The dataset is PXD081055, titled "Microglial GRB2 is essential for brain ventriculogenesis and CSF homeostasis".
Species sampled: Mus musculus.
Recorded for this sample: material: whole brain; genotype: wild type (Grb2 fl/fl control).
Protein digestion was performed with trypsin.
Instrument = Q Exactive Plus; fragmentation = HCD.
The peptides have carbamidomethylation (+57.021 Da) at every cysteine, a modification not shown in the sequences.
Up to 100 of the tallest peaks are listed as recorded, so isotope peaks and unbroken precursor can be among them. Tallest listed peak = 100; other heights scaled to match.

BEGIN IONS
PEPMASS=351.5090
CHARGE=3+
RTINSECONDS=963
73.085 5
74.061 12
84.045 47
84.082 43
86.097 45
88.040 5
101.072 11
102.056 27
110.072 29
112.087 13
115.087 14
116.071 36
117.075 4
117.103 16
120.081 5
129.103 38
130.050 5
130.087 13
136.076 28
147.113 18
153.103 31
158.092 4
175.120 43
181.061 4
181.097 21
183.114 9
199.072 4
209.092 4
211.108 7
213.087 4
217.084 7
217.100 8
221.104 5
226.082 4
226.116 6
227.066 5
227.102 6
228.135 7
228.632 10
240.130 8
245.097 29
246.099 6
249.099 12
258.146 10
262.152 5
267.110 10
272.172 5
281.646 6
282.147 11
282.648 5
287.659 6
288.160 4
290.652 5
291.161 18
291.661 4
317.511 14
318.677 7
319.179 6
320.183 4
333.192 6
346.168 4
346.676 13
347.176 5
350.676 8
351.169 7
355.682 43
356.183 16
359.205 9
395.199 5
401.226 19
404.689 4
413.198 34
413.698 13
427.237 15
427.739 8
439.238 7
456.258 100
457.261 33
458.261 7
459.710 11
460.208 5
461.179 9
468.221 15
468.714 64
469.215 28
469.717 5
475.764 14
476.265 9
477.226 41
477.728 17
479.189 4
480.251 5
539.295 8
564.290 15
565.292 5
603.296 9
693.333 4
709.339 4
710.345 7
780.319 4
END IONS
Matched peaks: y1 +R = 175.12, y4++ +YSR = 291.16, y5++ +E = 355.68, y6++ +D = 413.20, y7++ +Q = 477.23, b2 +VQ = 228.14, y1-NH3 = 158.09, y3-NH3 = 401.23, y4-NH3 = 564.29, y5-NH3 = 693.33, y5-H2O++ = 346.68, y6-NH3++ = 404.69, y7-H2O++ = 468.22, y7-NH3++ = 468.71, b2-NH3 = 211.11, imm(E-H2O) = 84.05, imm(D) = 88.04, imm(Q) = 101.07, imm(E) = 102.06, imm(R-NH3) = 112.09, imm(Y) = 136.08, y4++ M+1 = 291.66, y5-H2O++ M+1 = 347.18, y5++ M+1 = 356.18, y6++ M+1 = 413.70, y7-NH3++ M+1 = 469.22, y7-NH3++ M+2 = 469.72, y7++ M+1 = 477.73, y4-NH3 M+1 = 565.29
Sequence: VQDEYSRR
Assignment confidence: confident, 99%
Could also be: none
Molecular formula: C43H69N15O16
Mass error: +0.5 ppm
Intensity explained: 39%
Backbone bonds with an ion: 5 of 7
Protein: Synaptic vesicle glycoprotein 2A (Sv2a, Q9JIS5)
Residues: 37-44
Organism: Mus musculus